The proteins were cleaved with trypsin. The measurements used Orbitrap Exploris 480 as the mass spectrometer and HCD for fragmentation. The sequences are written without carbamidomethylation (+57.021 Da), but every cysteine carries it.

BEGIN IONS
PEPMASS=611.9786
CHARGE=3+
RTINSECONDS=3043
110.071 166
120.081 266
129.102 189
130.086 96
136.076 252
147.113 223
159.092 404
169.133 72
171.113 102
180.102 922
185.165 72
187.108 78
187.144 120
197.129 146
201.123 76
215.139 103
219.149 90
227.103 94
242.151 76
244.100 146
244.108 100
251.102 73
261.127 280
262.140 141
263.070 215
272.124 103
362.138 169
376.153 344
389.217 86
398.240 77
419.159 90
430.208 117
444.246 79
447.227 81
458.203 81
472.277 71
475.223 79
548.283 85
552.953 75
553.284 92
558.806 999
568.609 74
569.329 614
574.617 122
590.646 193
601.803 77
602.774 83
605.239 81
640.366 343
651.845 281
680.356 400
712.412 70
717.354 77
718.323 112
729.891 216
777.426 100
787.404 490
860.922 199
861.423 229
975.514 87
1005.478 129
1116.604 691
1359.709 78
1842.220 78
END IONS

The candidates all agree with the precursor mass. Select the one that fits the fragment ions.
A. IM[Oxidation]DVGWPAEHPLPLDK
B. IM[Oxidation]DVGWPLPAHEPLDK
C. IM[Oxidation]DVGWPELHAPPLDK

Answer: C, IM[Oxidation]DVGWPELHAPPLDK. Counting the matched b and y ions gives 15 for A, 15 for B and 19 for C.

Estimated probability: 99%
Identified fragments: immonium H = 110.071, y1-H2O = 129.102, y1-NH3 = 130.086, y1 = 147.113, immonium W = 159.092, b2-CH4SO = 197.129, internal PE = 227.103, internal GW = 244.108, b2 = 261.127, y2 = 262.140, internal M[Oxidation]D = 263.070, internal DVG = 272.124, internal M[Oxidation]DV = 362.138, b3 = 376.153, y7(2+) = 389.217, internal M[Oxidation]DVG = 419.159, a4 = 447.227, internal DVGW = 458.203, y4 = 472.277, b4 = 475.223, internal PELHA = 548.283, y10(2+) = 558.806, y5 = 569.329, precursor-CH4SO(3+) = 590.646, y6 = 640.366, y11(2+) = 651.845, y12(2+) = 680.356, b6 = 718.323, y13(2+) = 729.891, y7 = 777.426, y14(2+) = 787.404, y15(2+) = 860.922, y15(2+)+i = 861.423, y10 = 1116.604, y12 = 1359.709